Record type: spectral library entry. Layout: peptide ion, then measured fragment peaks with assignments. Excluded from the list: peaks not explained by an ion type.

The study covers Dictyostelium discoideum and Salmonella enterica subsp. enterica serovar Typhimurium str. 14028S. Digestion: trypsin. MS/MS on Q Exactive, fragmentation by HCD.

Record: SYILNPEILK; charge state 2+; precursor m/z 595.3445
102.055 40 E immonium
129.102 69 y1-H2O+
130.086 28 y1-NH3+
136.075 194 Y immonium
147.112 102 y1+
199.180 130 int(IL-CO)
212.102 68 int(NP)
223.107 999 a2+
227.101 106 int(PE)
227.174 79 int(IL)
228.133 73 int(LN)
251.102 524 b2+
260.197 32 y2+
340.186 143 int(PEI)
341.144 36 int(NPE)
341.217 35 int(ILN)
364.187 135 b3+
373.279 36 y3+
453.267 24 int(PEIL)
454.228 114 int(LNPE)
599.375 398 y5+
713.417 277 y6+
826.499 408 y7+
939.584 219 y8+
Certainty: high